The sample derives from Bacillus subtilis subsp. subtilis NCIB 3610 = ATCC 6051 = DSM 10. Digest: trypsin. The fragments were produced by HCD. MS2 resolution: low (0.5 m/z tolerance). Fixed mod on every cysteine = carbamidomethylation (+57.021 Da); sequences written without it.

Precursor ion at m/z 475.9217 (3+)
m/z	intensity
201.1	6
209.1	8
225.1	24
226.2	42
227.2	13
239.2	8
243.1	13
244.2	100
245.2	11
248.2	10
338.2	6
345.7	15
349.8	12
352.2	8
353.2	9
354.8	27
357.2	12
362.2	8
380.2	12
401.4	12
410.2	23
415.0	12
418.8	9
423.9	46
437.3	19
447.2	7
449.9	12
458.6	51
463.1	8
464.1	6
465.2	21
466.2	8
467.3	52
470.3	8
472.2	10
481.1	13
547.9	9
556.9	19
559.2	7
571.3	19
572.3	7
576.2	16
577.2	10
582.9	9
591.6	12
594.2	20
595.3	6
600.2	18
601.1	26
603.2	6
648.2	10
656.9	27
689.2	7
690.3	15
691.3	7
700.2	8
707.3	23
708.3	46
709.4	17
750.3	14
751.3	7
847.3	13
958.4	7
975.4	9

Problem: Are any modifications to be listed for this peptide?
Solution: Nope.

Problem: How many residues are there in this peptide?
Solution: The peptide has 12 residues.

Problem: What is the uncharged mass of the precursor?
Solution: Mass (neutral) 1424.743 Da, computed as (m/z − 1.00728) × 3.

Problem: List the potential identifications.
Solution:
- ILSHQFVESHTK, almost certain

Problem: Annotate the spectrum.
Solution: 248.2 (y_2) | 472.2 (y_4) | 700.2 (y_6) | 847.3 (y_7) | 423.9 (y_7^2) | 975.4 (y_8) | 556.9 (y_9^2) | 600.2 (y_10^2) | 656.9 (y_11^2) | 226.2 (b_4^2) | 209.1 (b_2-H2O) | 708.3 (b_6-H2O) | 354.8 (b_6-H2O^2) | 470.3 (parent-H2O^3) | 709.4 (b_6-H2O isotope)

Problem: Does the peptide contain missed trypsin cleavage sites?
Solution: No, none.

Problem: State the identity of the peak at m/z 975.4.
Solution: m/z 975.4 is assigned as y_8, that is, the last 8 residues (QFVESHTK), charge 1+.

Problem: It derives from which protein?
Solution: Uncharacterized protein YpeP (ypeP, P54164), residues 205 to 216.

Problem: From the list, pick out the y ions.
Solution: y2, y4, y6, y7, y8, y9, y10 and y11.